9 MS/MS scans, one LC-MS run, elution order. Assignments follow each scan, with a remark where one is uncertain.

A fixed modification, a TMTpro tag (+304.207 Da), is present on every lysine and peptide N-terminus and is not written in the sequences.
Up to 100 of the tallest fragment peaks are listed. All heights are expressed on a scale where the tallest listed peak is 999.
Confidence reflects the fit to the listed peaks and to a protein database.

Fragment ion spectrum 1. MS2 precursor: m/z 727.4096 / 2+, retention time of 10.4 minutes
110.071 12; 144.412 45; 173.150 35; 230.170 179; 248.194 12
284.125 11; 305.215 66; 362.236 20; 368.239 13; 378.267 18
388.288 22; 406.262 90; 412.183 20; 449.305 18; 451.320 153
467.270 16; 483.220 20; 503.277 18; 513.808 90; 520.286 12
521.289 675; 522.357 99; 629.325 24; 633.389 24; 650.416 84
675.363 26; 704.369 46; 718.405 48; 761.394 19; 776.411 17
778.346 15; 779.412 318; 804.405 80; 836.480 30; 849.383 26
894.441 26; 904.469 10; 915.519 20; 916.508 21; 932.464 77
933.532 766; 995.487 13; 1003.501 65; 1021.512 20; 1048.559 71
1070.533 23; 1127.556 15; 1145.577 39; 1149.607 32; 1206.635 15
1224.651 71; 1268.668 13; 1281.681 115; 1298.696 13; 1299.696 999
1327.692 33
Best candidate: TDPGEQAK
Estimated confidence: confident, 99%
Other contenders: none in contention
Bond coverage: 7 of 7; Protein: Complement C3 (C3, Q2UVX4)
Peaks accounted for:
m/z 284.125: int. PGE
m/z 305.215: tag ion
m/z 378.267: a1
m/z 406.262: b1
m/z 412.183: int. PGEQ
m/z 451.320: y1
m/z 467.270: y6²⁺
m/z 483.220: int. PGEQA
m/z 503.277: b2-H2O
m/z 521.289: b2
m/z 522.357: y2
m/z 633.389: y3-NH3
m/z 650.416: y3
m/z 675.363: b4
m/z 718.405: parent-H2O²⁺
m/z 776.411: a5
m/z 804.405: b5
m/z 836.480: y5
m/z 904.469: a6
m/z 915.519: y6-H2O
m/z 916.508: y6-NH3
m/z 932.464: b6
m/z 933.532: y6
m/z 1003.501: b7
m/z 1048.559: y7

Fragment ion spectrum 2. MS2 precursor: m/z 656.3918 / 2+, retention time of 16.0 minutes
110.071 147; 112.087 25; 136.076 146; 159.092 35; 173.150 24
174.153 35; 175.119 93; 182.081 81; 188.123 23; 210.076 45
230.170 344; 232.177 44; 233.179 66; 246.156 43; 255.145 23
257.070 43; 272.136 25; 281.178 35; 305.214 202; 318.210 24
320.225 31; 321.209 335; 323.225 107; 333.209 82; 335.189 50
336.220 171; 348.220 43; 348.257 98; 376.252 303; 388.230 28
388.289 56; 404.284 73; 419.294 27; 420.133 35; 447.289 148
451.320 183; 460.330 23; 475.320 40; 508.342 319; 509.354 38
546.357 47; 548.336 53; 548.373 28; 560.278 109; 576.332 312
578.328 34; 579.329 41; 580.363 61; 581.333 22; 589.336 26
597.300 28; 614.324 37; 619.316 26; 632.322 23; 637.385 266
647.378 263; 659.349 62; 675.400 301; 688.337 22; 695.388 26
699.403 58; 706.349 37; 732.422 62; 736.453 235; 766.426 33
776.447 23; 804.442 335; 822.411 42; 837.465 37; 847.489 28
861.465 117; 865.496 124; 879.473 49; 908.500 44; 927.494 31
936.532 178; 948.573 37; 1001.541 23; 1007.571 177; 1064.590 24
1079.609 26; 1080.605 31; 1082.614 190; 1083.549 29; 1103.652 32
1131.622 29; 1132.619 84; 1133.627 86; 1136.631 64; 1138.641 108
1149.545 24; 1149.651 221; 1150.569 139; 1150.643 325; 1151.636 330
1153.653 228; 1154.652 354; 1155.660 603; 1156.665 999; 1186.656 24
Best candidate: VAAADEK
Estimated confidence: leaning, 80%
Other contenders: AVEAGEK (doubtful, 10%)
Different peptides fit this precursor.
Peaks accounted for for the leading candidate:
m/z 305.214: tag ion
m/z 404.284: b1
m/z 451.320: y1
m/z 475.320: b2
m/z 546.357: b3
m/z 580.363: y2
m/z 695.388: y3
m/z 732.422: b5
m/z 766.426: y4
m/z 837.465: y5
m/z 861.465: b6
m/z 908.500: y6

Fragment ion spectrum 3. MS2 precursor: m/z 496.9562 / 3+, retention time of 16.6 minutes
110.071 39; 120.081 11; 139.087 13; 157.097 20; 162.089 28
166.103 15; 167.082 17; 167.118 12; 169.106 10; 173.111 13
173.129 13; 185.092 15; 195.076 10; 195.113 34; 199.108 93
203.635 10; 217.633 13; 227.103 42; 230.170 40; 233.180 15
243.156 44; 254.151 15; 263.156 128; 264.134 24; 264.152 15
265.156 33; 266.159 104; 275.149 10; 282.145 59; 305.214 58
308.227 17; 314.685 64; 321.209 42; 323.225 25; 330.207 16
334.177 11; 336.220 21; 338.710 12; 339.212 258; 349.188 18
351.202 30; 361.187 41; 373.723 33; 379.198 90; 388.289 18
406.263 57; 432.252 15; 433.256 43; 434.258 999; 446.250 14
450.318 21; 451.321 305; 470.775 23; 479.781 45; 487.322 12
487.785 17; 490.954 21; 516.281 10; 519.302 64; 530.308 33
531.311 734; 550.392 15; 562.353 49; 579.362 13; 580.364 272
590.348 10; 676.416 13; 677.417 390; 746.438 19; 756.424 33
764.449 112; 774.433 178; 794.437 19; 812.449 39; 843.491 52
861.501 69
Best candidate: EPPPSPEK
Estimated confidence: confident, 99%
Other contenders: none in contention
Bond coverage: 7 of 7
Peaks accounted for:
m/z 157.097: int. PS-CO
m/z 167.082: int. PS-H2O
m/z 167.118: int. PP-CO
m/z 185.092: int. PS
m/z 195.113: int. PP
m/z 199.108: int. PE-CO
m/z 227.103: int. PE
m/z 264.134: int. PPS-H2O
m/z 282.145: int. PPS
m/z 305.214: tag ion
m/z 330.207: y3-H2O²⁺
m/z 339.212: y3²⁺
m/z 373.723: y4-H2O²⁺
m/z 379.198: int. PPPS
m/z 406.263: a1
m/z 434.258: b1
m/z 451.321: y1
m/z 470.775: y6-H2O²⁺
m/z 479.781: y6²⁺
m/z 490.954: parent-H2O³⁺
m/z 519.302: y7-H2O²⁺
m/z 531.311: b2
m/z 562.353: y2-H2O
m/z 580.364: y2
m/z 677.417: y3
m/z 746.438: y4-H2O
m/z 764.449: y4
m/z 794.437: b5-H2O
m/z 812.449: b5
m/z 843.491: y5-H2O
m/z 861.501: y5

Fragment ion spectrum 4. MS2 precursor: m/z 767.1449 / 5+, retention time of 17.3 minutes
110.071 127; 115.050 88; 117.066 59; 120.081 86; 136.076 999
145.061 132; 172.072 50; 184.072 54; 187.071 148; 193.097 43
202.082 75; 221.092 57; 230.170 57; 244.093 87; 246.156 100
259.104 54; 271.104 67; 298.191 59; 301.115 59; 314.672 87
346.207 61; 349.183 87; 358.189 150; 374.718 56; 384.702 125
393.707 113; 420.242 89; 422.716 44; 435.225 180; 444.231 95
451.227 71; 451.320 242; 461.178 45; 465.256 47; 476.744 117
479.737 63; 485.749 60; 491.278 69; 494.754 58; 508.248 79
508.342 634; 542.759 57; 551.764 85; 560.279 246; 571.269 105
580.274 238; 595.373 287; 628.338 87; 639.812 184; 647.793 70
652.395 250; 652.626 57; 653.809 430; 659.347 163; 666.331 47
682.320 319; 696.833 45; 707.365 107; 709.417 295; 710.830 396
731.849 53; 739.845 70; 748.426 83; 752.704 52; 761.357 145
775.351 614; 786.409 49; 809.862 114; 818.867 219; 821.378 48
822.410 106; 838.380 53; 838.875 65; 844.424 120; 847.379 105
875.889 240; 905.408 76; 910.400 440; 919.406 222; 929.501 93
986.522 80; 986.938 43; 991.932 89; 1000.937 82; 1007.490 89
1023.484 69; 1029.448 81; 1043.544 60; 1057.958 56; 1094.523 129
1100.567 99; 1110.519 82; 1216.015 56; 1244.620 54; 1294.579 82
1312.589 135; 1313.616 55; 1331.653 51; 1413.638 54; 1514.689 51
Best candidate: GGSGGSHGGGSGFGGESGGSYGGGEEASGSGGGYGGGSGK
Estimated confidence: confident, 99%
Other contenders: none in contention
Bond coverage: 29 of 39; Protein: Keratin, type I cytoskeletal 9 (KRT9, P35527)
Peaks accounted for:
m/z 110.071: immonium H
m/z 115.050: int. GG
m/z 117.066: int. GS-CO
m/z 120.081: immonium F
m/z 136.076: immonium Y
m/z 145.061: int. GS
m/z 172.072: int. GGG
m/z 184.072: int. GSG-H2O
m/z 187.071: int. GE
m/z 193.097: int. YG-CO
m/z 202.082: int. GSG
m/z 221.092: int. YG
m/z 244.093: int. GGE
m/z 259.104: int. GSGG
m/z 298.191: y3²⁺
m/z 301.115: int. GGGE
m/z 346.207: y5-H2O²⁺
m/z 374.718: y6-H2O²⁺
m/z 422.716: b7²⁺
m/z 451.227: b8²⁺
m/z 451.320: y1
m/z 465.256: y7²⁺
m/z 479.737: b9²⁺
m/z 508.248: b10²⁺
m/z 508.342: y2
m/z 542.759: b11-H2O²⁺
m/z 551.764: b11²⁺
m/z 571.269: b12-H2O²⁺
m/z 580.274: b12²⁺
m/z 595.373: y3
m/z 652.395: y4
m/z 653.809: b13²⁺
m/z 666.331: y13²⁺
m/z 682.320: b14²⁺
m/z 707.365: b6
m/z 709.417: y5
m/z 710.830: b15²⁺
m/z 748.426: y6-H2O
m/z 775.351: b16²⁺
m/z 809.862: b17-H2O²⁺
m/z 818.867: b17²⁺
m/z 838.380: b18-H2O²⁺
m/z 838.875: b18-H2O²⁺ M+1
m/z 844.424: b7
m/z 847.379: b18²⁺
m/z 875.889: b19²⁺
m/z 910.400: b20-H2O²⁺
m/z 919.406: b20²⁺
m/z 929.501: y7
m/z 986.522: y8
m/z 991.932: b21-H2O²⁺
m/z 1000.937: b21²⁺
m/z 1029.448: b22²⁺
m/z 1043.544: y9
m/z 1057.958: b23²⁺
m/z 1100.567: y10
m/z 1244.620: y12
m/z 1331.653: y13

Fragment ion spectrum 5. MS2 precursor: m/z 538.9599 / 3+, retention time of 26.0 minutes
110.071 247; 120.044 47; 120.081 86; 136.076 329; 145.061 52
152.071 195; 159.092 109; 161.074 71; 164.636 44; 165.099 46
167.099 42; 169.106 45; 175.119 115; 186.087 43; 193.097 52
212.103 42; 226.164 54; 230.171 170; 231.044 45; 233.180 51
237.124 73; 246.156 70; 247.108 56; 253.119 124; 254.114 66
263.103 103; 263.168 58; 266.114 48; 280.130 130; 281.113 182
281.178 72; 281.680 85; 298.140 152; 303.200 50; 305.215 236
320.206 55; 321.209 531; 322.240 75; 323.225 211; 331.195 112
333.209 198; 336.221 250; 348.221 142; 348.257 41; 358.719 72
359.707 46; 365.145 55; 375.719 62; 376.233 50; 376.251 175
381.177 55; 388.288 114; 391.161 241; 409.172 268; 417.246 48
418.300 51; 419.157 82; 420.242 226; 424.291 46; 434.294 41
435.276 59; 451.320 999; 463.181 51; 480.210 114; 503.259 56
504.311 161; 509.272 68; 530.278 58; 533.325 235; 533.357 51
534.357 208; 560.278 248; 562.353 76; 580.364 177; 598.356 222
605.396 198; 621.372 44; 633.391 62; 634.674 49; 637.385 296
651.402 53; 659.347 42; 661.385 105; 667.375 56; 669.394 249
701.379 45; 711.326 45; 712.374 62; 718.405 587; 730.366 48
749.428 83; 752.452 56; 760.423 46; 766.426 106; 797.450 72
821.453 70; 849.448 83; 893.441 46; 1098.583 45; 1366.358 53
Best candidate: DLQGMEGEK
Estimated confidence: confident, 99%
Other contenders: none in contention
Bond coverage: 8 of 8; Protein: Microtubule-associated protein 2 (Map2, P20357)
Peaks accounted for:
m/z 226.164: y1²⁺
m/z 281.680: y2-H2O²⁺
m/z 305.215: tag ion
m/z 420.242: b1
m/z 434.294: y1-NH3
m/z 451.320: y1
m/z 533.325: b2
m/z 562.353: y2-H2O
m/z 580.364: y2
m/z 633.391: a3
m/z 637.385: y3
m/z 661.385: b3
m/z 701.379: b4-NH3
m/z 718.405: b4
m/z 766.426: y4
m/z 821.453: a5
m/z 849.448: b5

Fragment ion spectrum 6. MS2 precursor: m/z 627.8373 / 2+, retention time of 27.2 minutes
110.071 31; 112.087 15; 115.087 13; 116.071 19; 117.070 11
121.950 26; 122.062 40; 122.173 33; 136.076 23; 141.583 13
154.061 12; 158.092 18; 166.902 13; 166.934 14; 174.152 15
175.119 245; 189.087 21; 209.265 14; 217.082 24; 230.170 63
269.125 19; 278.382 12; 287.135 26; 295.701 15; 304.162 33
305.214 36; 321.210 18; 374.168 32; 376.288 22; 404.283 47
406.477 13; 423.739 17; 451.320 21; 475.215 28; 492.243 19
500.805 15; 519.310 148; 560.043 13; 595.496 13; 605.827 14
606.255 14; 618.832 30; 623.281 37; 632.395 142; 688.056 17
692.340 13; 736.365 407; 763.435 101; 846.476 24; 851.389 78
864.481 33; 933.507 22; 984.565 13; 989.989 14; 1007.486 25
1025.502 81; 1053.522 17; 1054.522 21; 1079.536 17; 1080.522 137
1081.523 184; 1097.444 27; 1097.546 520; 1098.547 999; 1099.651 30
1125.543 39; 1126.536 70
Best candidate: VDLMTSER
Estimated confidence: confident, 99%
Other contenders: none in contention
Bond coverage: 7 of 7; Protein: G protein-regulated inducer of neurite outgrowth 1 (Gprin1, Q3UNH4)
Peaks accounted for:
m/z 112.087: immonium R-NH3
m/z 158.092: y1-NH3
m/z 175.119: y1
m/z 287.135: y2-NH3
m/z 304.162: y2
m/z 305.214: tag ion
m/z 374.168: y3-NH3
m/z 376.288: a1
m/z 404.283: b1
m/z 475.215: y4-NH3
m/z 492.243: y4
m/z 519.310: b2
m/z 606.255: y5-NH3
m/z 618.832: parent-H2O²⁺
m/z 623.281: y5
m/z 632.395: b3
m/z 736.365: y6
m/z 763.435: b4
m/z 846.476: b5-H2O
m/z 851.389: y7
m/z 864.481: b5
m/z 933.507: b6-H2O

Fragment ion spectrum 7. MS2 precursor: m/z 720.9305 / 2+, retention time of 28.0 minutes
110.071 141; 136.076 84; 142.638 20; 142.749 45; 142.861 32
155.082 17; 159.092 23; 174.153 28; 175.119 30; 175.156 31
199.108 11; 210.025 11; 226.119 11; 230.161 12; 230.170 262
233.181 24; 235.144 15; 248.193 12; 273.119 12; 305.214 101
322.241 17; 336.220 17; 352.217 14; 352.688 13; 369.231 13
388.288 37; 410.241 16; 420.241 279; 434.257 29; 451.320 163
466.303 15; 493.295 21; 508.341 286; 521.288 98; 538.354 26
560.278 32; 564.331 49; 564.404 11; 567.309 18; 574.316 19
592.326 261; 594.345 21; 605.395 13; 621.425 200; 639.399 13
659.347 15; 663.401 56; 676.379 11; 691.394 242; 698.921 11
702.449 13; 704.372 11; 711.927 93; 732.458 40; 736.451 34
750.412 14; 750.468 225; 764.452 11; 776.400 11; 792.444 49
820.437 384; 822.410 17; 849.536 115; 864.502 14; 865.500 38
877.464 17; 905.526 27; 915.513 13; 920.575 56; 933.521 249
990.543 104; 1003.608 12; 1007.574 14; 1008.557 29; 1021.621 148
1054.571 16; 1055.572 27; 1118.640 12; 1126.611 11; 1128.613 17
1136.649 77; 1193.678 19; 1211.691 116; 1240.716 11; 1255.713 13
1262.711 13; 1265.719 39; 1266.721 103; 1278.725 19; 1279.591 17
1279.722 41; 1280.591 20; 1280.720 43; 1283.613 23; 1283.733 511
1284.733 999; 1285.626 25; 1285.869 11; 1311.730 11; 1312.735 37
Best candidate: DTAVELGK
Estimated confidence: confident, 99%
Other contenders: none in contention
Bond coverage: 7 of 7; Protein: Microtubule-associated protein 1A (Map1a, Q9QYR6)
Peaks accounted for:
m/z 305.214: tag ion
m/z 420.241: b1
m/z 451.320: y1
m/z 493.295: a2
m/z 508.341: y2
m/z 521.288: b2
m/z 564.331: a3
m/z 574.316: b3-H2O
m/z 592.326: b3
m/z 621.425: y3
m/z 663.401: a4
m/z 691.394: b4
m/z 711.927: parent-H2O²⁺
m/z 732.458: y4-H2O
m/z 750.468: y4
m/z 792.444: a5
m/z 820.437: b5
m/z 849.536: y5
m/z 905.526: a6
m/z 915.513: b6-H2O
m/z 920.575: y6
m/z 933.521: b6
m/z 990.543: b7
m/z 1003.608: y7-H2O
m/z 1021.621: y7

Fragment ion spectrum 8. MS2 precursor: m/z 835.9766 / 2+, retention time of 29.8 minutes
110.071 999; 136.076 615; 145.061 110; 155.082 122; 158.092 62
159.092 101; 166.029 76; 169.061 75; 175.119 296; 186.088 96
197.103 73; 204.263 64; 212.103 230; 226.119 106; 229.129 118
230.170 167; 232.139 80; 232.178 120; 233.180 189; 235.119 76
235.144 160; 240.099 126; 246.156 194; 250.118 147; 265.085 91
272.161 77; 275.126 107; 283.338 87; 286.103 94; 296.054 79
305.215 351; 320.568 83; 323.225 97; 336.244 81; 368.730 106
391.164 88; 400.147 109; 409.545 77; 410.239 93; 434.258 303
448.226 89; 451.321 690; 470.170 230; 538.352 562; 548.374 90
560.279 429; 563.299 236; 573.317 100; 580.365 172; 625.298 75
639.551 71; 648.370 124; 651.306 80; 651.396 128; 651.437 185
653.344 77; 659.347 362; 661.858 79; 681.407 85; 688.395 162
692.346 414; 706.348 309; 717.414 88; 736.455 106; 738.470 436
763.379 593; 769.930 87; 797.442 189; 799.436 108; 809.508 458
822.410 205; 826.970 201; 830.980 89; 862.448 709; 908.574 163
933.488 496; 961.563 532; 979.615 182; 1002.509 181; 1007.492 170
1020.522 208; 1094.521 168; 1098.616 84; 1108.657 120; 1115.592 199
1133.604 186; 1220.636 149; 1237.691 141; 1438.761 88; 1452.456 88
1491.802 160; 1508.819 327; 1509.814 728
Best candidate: EEEAVASISK
Estimated confidence: confident, 99%
Other contenders: none in contention
Bond coverage: 9 of 9; Protein: E3 ubiquitin-protein ligase RBBP6 (Rbbp6, P97868)
Peaks accounted for:
m/z 272.161: int. ASI
m/z 305.215: tag ion
m/z 434.258: b1
m/z 451.321: y1
m/z 538.352: y2
m/z 563.299: b2
m/z 651.437: y3
m/z 692.346: b3
m/z 738.470: y4
m/z 763.379: b4
m/z 809.508: y5
m/z 826.970: parent-H2O²⁺
m/z 862.448: b5
m/z 908.574: y6
m/z 933.488: b6
m/z 979.615: y7
m/z 1002.509: b7-H2O
m/z 1020.522: b7
m/z 1108.657: y8
m/z 1115.592: b8-H2O
m/z 1133.604: b8
m/z 1220.636: b9
m/z 1237.691: y9

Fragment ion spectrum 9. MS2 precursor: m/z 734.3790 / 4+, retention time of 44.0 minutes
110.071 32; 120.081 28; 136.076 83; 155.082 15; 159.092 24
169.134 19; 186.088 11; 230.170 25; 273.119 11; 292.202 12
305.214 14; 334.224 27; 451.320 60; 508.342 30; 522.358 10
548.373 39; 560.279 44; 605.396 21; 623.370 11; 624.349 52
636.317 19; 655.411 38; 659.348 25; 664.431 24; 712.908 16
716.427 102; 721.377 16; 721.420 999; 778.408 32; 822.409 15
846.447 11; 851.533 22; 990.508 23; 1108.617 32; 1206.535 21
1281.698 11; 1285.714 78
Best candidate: EDSPLGSPGSQPGTPDEQPVFGK
Estimated confidence: fairly confident, 90%
Other contenders: none in contention
Bond coverage: 7 of 22; Protein: Ermin (Ermn, Q5EBJ4)
Peaks accounted for:
m/z 120.081: immonium F
m/z 305.214: tag ion
m/z 451.320: y1
m/z 508.342: y2
m/z 636.317: b3
m/z 655.411: y3
m/z 846.447: b5
m/z 851.533: y5
m/z 990.508: b7

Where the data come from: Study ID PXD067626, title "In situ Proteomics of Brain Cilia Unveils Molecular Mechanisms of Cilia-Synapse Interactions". Biological source: Mus musculus. Sample details: extract: streptavidin-enriched biotinylated proteins; fraction: fraction 3. Proteins were digested with trypsin. The data were collected using HCD fragmentation.